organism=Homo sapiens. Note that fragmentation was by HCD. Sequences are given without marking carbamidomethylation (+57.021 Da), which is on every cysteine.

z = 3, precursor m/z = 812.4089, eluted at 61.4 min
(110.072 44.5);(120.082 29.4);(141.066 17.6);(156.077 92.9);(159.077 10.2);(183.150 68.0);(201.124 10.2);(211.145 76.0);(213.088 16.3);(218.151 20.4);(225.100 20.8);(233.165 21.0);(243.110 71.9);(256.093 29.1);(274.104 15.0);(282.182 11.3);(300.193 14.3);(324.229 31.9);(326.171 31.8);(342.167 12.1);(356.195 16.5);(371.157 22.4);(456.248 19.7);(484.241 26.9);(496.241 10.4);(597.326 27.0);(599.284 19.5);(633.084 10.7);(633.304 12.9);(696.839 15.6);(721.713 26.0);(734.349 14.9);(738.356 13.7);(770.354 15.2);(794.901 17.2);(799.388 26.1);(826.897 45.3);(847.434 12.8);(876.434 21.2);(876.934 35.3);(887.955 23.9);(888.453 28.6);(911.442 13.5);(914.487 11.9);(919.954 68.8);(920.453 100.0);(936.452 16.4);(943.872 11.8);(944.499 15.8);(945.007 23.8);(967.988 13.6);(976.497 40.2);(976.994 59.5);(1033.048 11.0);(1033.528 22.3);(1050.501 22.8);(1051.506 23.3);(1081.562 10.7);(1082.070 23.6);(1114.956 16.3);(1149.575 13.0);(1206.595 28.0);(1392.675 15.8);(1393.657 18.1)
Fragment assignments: 110.072 (imm(H)), 141.066 (b2-H2O), 156.077 (y1), 159.077 (b2), 183.150 (PL-CO internal), 201.124 (LS internal), 211.145 (PL internal), 213.088 (DP internal), 225.100 (y2-H2O), 243.110 (y2), 256.093 (b3-H2O), 274.104 (b3), 282.182 (LSV-H2O internal), 300.193 (LSV internal), 324.229 (PLL internal), 326.171 (DPL internal), 356.195 (y3), 371.157 (b4), 456.248 (a5), 484.241 (b5), 597.326 (b6), 599.284 (y5), 696.839 (y12++), 738.356 (y13-CH4SO++), 770.354 (y13++), 794.901 (y14-CH4SO++), 799.388 (y7), 826.897 (y14++), 876.434 (y15++), 876.934 (y15++ M+1), 887.955 (y16-CH4SO++), 888.453 (y16-CH4SO++ M+1), 911.442 (y16-NH3++), 919.954 (y16++), 920.453 (y16++ M+1), 936.452 (y8), 944.499 (y17-CH4SO++), 945.007 (y17-CH4SO++ M+1), 967.988 (y17-NH3++), 976.497 (y17++), 976.994 (y17++ M+1), 1033.048 (y18++), 1050.501 (y9), 1051.506 (y9 M+1), 1081.562 (y19++), 1082.070 (y19++ M+1), 1149.575 (y10), 1206.595 (y11), 1392.675 (y12)
Possible sequences:
* ASDPLLSVLM[Oxidation]WGVNHSINELSH (secure)
Molecular formula: C107H167N29O34S | Calculated mass: 2434.1951 Da | Mass error: +4.0 ppm | Share of listed intensity explained: 85% | Cleavages seen: 18 of 21 | Species: Homo sapiens